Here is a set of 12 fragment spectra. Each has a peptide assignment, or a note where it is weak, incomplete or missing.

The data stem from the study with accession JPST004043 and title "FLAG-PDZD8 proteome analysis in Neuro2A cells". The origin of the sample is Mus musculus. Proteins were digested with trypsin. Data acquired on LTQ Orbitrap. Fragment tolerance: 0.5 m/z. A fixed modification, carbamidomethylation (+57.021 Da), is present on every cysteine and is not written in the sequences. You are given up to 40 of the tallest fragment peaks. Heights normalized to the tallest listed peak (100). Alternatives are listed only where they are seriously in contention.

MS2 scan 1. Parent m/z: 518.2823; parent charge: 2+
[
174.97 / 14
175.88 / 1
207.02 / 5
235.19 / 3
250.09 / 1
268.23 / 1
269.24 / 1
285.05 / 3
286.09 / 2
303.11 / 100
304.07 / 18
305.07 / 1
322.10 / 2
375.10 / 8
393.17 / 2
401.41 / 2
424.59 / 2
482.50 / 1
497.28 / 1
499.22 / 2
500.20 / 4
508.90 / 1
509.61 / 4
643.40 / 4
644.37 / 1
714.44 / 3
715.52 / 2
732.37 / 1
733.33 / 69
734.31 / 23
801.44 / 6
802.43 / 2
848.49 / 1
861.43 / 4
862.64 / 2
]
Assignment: AYSAKPDKR (confidence 0.99)
Mods: none
Calculated monoisotopic mass: 1034.5509 Da
Matched intensity: 83%
Precursor neutral mass: 1034.550 Da
Identified fragments:
174.97 y1
303.11 y2
643.40 y5
714.44 y6
801.44 y7
401.41 y7++
235.19 b2
393.17 b4
733.33 b7
861.43 b8
375.10 b4-H2O
207.02 a2
644.37 y5 isotope
715.52 y6 isotope
734.31 b7 isotope
802.43 y7 isotope

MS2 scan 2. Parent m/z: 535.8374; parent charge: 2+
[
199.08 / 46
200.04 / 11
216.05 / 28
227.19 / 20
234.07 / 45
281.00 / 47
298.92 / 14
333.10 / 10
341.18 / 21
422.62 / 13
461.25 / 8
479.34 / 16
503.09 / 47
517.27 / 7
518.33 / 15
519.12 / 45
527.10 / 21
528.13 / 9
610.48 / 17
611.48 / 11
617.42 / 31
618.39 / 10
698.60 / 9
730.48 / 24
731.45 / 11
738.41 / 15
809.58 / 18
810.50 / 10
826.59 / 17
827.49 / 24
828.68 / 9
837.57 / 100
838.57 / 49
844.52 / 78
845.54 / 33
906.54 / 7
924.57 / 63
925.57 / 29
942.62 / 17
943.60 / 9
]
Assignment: LLNLRQVSK (confidence 0.99)
Mods: none
Calculated monoisotopic mass: 1069.6608 Da
Matched intensity: 69%
Precursor neutral mass: 1069.660 Da
Identified fragments:
234.07 y2
333.10 y3
461.25 y4
617.42 y5
730.48 y6
844.52 y7
479.34 y8++
227.19 b2
341.18 b3
610.48 b5
738.41 b6
837.57 b7
924.57 b8
827.49 y7-NH3
906.54 b8-H2O
199.08 a2
809.58 a7
527.10 prec-H2O++
618.39 y5 isotope
731.45 y6 isotope
828.68 y7-NH3 isotope
838.57 b7 isotope
845.54 y7 isotope
925.57 b8 isotope

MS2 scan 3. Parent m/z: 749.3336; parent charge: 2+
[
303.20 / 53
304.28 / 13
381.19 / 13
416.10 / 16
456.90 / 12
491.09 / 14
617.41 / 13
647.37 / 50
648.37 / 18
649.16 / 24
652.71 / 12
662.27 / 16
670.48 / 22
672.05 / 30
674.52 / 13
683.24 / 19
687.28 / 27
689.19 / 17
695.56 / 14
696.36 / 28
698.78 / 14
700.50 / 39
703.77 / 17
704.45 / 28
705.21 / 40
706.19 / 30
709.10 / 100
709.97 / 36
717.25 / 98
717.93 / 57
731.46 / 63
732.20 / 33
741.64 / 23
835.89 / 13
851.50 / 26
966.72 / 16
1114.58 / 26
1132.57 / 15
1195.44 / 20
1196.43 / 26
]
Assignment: M[Oxidation]GGRNDYRNDQR (confidence 0.90)
Mods: oxidation on M1
Calculated monoisotopic mass: 1496.6539 Da
Matched intensity: 16%
Precursor neutral mass: 1496.653 Da
Identified fragments:
303.20 y2
851.50 y6
1195.44 b10
670.48 y5-H2O
647.37 b6 or y10++
966.72 y7 or b8

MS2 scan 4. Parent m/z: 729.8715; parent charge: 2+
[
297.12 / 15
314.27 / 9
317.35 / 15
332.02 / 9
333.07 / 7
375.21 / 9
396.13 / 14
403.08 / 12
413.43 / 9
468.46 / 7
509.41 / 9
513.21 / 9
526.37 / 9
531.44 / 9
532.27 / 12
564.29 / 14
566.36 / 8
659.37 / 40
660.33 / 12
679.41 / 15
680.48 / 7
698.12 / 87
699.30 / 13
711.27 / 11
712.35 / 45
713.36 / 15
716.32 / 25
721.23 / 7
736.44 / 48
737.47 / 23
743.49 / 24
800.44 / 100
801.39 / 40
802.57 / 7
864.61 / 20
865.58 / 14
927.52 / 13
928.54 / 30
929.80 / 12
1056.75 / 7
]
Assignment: SEDAKKGPNPLM[Oxidation]R (confidence 0.99)
Mods: oxidation on M12
Calculated monoisotopic mass: 1457.7297 Da
Matched intensity: 46%
Precursor neutral mass: 1457.728 Da
Identified fragments:
532.27 y4
743.49 y6
800.44 y7
928.54 y8
1056.75 y9
564.29 y10++
332.02 b3
403.08 b4
659.37 b6
716.32 b7
927.52 b9
314.27 b3-H2O
513.21 b5-H2O
375.21 a4
660.33 b6 isotope
801.39 y7 isotope

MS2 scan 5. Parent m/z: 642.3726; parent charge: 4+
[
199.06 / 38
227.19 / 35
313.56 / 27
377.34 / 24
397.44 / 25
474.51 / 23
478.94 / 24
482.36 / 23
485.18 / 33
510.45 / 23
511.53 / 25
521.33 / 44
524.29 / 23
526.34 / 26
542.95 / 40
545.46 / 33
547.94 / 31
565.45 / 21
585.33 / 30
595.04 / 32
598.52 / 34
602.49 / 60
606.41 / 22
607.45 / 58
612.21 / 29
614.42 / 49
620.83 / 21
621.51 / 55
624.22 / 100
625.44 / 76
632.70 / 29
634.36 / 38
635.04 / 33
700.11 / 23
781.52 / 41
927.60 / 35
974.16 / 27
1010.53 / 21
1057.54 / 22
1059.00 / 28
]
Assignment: LISGIHPPPQKLPSKEGNKPSTLK (confidence 0.60)
Precursor neutral mass: 2565.461 Da
Identified fragments:
545.46 y5
595.04 y11++
700.11 y13++
227.19 b2
621.51 b6
632.70 b12-H2O++

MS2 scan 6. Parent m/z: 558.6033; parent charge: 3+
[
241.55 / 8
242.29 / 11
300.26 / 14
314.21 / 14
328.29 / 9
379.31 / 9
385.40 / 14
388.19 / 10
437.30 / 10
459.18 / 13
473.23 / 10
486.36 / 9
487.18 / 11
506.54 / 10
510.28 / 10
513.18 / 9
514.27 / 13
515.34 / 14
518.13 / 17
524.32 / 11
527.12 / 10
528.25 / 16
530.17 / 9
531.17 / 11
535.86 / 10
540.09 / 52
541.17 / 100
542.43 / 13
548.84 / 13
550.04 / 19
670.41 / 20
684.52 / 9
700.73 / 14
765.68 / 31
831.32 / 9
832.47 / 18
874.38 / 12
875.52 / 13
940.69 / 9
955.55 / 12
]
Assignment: LGGGGEGETGRGREGER (confidence 0.90)
Mods: none
Calculated monoisotopic mass: 1672.7877 Da
Matched intensity: 11%
Precursor neutral mass: 1672.788 Da
Identified fragments:
459.18 y8++
528.25 b7
486.36 b11++
473.23 y4-NH3
510.28 b7-H2O
314.21 a5

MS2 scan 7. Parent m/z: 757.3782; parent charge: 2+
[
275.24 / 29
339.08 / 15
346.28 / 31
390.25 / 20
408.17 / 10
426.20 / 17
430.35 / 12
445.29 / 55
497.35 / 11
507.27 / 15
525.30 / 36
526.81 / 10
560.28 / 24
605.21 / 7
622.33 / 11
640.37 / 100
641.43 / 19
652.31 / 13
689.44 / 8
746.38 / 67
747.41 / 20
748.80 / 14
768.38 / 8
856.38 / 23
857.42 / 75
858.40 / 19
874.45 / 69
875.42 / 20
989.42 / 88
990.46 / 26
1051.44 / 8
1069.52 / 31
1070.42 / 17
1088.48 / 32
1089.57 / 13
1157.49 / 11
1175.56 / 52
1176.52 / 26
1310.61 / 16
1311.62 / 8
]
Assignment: [Gln->pyro-Glu]-QVKSVDQGEDVAAGK (confidence 0.99)
Mods: cyclisation to pyroglutamate on the N-terminus
Calculated monoisotopic mass: 1512.7420 Da
Matched intensity: 94%
Precursor neutral mass: 1512.742 Da
Identified fragments:
275.24 y3
346.28 y4
445.29 y5
560.28 y6
689.44 y7
746.38 y8
874.45 y9
989.42 y10
1088.48 y11
1175.56 y12
652.31 y13++
339.08 b3
426.20 b4
525.30 b5
640.37 b6
768.38 b7
1069.52 b10
1310.61 b13
856.38 y9-H2O
857.42 y9-NH3
1157.49 y12-H2O
408.17 b4-H2O
507.27 b5-H2O
622.33 b6-H2O
1051.44 b10-H2O
497.35 a5
641.43 b6 isotope
747.41 y8 isotope
858.40 y9-NH3 isotope
875.42 y9 isotope
990.46 y10 isotope
1070.42 b10 isotope
1089.57 y11 isotope
1176.52 y12 isotope
1311.62 b13 isotope

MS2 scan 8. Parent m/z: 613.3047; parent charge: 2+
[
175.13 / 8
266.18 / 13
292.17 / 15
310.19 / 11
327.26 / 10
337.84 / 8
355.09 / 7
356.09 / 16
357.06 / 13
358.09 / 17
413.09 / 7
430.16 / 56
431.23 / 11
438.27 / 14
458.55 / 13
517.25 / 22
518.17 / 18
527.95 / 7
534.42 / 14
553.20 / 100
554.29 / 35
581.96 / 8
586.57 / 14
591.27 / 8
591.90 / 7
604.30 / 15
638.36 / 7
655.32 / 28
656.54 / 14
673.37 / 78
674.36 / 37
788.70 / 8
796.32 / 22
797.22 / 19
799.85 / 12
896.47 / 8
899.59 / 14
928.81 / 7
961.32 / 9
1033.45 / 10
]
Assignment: ATHQDSRPASR (confidence 0.99)
Mods: none
Calculated monoisotopic mass: 1224.5959 Da
Matched intensity: 60%
Precursor neutral mass: 1224.595 Da
Identified fragments:
175.13 y1
430.16 y4
673.37 y6
310.19 b3
438.27 b4
553.20 b5
796.32 b7
413.09 y4-NH3
655.32 y6-H2O
292.17 b3-H2O
1033.45 b10-H2O
604.30 prec-H2O++
431.23 y4 isotope
554.29 b5 isotope
674.36 y6 isotope

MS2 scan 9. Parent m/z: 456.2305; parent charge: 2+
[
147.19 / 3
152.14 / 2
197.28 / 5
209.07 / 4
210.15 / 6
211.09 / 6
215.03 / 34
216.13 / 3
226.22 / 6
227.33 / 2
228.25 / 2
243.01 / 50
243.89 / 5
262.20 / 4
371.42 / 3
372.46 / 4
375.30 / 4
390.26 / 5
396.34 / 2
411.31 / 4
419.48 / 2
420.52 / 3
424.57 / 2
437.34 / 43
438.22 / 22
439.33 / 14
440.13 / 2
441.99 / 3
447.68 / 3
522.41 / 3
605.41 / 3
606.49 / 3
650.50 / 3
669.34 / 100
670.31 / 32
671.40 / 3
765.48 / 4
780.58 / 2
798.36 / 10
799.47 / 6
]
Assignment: LEFM[Oxidation]LDK (confidence 0.99)
Mods: oxidation on M4
Calculated monoisotopic mass: 910.4470 Da
Matched intensity: 62%
Precursor neutral mass: 910.446 Da
Identified fragments:
147.19 y1
262.20 y2
375.30 y3
522.41 y4
669.34 y5
798.36 y6
243.01 b2
390.26 b3
650.50 b5
765.48 b6
215.03 a2
670.31 y5 isotope
799.47 y6 isotope

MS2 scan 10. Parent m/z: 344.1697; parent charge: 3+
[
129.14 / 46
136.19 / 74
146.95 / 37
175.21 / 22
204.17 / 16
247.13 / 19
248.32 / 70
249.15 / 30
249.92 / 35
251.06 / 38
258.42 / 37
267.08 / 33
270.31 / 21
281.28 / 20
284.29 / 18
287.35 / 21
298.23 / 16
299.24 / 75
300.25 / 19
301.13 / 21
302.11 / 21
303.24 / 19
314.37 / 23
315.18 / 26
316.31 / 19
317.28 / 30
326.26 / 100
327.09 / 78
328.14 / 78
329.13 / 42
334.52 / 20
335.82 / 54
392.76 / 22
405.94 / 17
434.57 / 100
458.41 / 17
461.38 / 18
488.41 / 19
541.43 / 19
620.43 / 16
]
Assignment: YGRYGGETK (confidence 0.98)
Mods: none
Calculated monoisotopic mass: 1029.4880 Da
Matched intensity: 33%
Precursor neutral mass: 1029.487 Da
Identified fragments:
248.32 y2
405.94 y7++
434.57 y8++
299.24 b5++
129.14 y1-H2O
328.14 y6++ or b6++
136.19 Y immonium

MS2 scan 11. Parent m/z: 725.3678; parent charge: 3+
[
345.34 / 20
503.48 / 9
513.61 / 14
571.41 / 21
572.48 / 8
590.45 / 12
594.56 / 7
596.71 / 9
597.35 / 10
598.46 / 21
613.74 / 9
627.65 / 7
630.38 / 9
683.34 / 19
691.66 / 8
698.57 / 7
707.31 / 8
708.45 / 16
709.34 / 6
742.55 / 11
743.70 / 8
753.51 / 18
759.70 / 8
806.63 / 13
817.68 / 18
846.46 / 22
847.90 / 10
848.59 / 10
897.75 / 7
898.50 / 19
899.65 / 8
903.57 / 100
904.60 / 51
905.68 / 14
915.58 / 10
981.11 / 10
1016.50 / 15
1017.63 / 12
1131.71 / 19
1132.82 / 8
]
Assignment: QSSAKQEGVKDLPSESSAPTK (confidence 0.99)
Mods: none
Calculated monoisotopic mass: 2173.0863 Da
Matched intensity: 56%
Precursor neutral mass: 2173.082 Da
Identified fragments:
345.34 y3
503.48 y5
590.45 y6
806.63 y8
903.57 y9
1016.50 y10
1131.71 y11
708.45 y14++
742.55 b7-NH3
898.50 b9-NH3
513.61 b10-H2O++
627.65 b12-H2O++
630.38 b6 or y12++
915.58 b9 or b18++
899.65 b9-NH3 isotope
904.60 y9 isotope
1132.82 y11 isotope

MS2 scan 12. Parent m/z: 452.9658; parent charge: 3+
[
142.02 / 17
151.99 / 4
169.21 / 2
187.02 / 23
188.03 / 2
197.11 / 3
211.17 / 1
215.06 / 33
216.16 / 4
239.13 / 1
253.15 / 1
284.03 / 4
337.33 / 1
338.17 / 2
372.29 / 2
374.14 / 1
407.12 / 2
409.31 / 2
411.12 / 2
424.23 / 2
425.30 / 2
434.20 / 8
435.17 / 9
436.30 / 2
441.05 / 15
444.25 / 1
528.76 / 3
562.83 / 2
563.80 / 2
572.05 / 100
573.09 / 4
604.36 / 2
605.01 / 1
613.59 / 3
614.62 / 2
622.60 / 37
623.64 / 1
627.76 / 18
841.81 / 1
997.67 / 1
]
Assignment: ITSTLQVLKLIK (confidence 0.99)
Mods: none
Calculated monoisotopic mass: 1355.8752 Da
Matched intensity: 65%
Precursor neutral mass: 1355.876 Da
Identified fragments:
528.76 y9++
572.05 y10++
622.60 y11++
215.06 b2
562.83 y10-H2O++
613.59 y11-H2O++
197.11 b2-H2O
284.03 b3-H2O
187.02 a2 or y3++